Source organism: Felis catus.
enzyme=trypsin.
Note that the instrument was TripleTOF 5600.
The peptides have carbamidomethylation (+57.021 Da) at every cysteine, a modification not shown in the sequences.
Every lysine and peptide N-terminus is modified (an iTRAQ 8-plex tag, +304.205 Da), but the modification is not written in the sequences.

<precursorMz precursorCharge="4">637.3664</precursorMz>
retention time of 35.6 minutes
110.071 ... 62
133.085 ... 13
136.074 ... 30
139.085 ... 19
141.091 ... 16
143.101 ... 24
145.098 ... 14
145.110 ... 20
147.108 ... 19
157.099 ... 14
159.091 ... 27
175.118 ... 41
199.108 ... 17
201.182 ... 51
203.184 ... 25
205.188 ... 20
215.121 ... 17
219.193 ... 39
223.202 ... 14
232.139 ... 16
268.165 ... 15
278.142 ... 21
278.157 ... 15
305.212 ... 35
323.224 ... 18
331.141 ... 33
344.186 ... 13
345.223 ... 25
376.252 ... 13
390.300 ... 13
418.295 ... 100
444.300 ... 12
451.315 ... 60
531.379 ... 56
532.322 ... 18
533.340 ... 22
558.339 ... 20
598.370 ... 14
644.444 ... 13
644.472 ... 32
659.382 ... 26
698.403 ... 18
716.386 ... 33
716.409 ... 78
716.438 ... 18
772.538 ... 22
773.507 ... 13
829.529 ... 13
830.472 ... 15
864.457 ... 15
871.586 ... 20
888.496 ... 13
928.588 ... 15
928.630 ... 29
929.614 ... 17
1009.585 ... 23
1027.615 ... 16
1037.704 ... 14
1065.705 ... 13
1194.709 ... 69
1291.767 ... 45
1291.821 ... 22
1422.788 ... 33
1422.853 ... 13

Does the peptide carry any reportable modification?
Modifications to report: none.

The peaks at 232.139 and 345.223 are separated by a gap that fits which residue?
Gap 113.084: leucine or isoleucine (L/I), residue mass 113.084.

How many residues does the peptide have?
Peptide length = 21 residues.

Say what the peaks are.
{"y1 +R": 175.12, "y2 +G": 232.14, "y3 +L": 345.22, "y4 +V": 444.30, "y5 +N": 558.34, "y6 +T": 659.38, "y7 +G": 716.41, "b1 +L": 418.30, "b2 +L": 531.38, "b3 +I": 644.47, "b4 +Q": 772.54, "b5 +V": 871.59, "b6 +G": 928.63, "b7^2 +H": 533.34, "b8 +E": 1194.71, "b9 +P": 1291.77, "b10 +M": 1422.79, "y7-18": 698.40, "y10-18": 1009.59, "a1": 390.30, "PT internal": 199.11, "imm H": 110.07, "intact tag": 305.21}

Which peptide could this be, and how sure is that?
LLIQVGHEPMPPTIGTNVLGR, 99%

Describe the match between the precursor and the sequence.
With a calculated m/z of 637.3662, the error comes to +0.3 ppm.

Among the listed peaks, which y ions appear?
y1, y2, y3, y4, y5, y6 and y7.